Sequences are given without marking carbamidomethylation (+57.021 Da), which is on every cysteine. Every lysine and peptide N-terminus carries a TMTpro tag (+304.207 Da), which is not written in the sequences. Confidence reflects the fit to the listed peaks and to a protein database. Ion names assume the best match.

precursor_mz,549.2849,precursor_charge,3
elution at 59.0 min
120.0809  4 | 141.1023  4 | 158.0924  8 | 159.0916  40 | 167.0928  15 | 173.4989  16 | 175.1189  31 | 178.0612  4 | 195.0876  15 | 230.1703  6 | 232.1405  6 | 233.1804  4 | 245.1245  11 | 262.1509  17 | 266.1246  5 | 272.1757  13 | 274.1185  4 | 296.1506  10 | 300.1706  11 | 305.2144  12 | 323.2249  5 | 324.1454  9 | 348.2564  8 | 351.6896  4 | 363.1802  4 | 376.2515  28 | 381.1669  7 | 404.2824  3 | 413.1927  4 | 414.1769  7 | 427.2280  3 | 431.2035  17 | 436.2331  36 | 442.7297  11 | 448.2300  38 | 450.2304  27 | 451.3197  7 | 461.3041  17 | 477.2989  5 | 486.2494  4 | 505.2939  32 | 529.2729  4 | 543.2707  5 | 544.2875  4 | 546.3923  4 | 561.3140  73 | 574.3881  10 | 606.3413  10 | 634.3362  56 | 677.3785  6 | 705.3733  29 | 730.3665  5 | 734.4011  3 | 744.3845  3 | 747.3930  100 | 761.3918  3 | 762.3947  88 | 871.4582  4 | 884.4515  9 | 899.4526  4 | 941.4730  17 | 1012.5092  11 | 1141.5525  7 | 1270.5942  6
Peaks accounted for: [(175.1189, "y1"), (262.1509, "y2"), (448.2300, "y3"), (561.3140, "y4"), (747.3930, "y5"), (884.4515, "y6"), (442.7297, "y6^2"), (941.4730, "y7"), (1012.5092, "y8"), (1141.5525, "y9"), (1270.5942, "y10"), (376.2515, "b1"), (505.2939, "b2"), (634.3362, "b3"), (705.3733, "b4"), (762.3947, "b5"), (899.4526, "b6"), (450.2304, "b6^2"), (543.2707, "b7^2"), (158.0924, "y1-NH3"), (245.1245, "y2-NH3"), (431.2035, "y3-NH3"), (544.2875, "y4-NH3"), (730.3665, "y5-NH3"), (744.3845, "b5-H2O"), (348.2564, "a1"), (477.2989, "a2"), (606.3413, "a3"), (677.3785, "a4"), (734.4011, "a5"), (871.4582, "a6"), (167.0928, "internal GH-CO"), (195.0876, "internal GH"), (266.1246, "internal AGH"), (272.1757, "internal WL-CO"), (274.1185, "internal WS"), (296.1506, "internal HW-CO"), (300.1706, "internal WL"), (324.1454, "internal HW"), (381.1669, "internal GHW"), (486.2494, "internal WLW"), (159.0916, "imm. W"), (305.2144, "cleaved tag")]
Suggested sequence: AEEAGHWLWSR (firm, 99%)
Molecular formula: C69[13C]7H109N19[15N]2O20
Calculated monoisotopic mass: 1644.8333 Da
Share of listed intensity explained: 84%

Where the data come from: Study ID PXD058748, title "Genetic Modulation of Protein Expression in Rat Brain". The sample was taken from Rattus norvegicus. Conditions of this sample: material: whole brain. For digestion, trypsin was used. Precursors were fragmented using HCD; instrument: Orbitrap Fusion.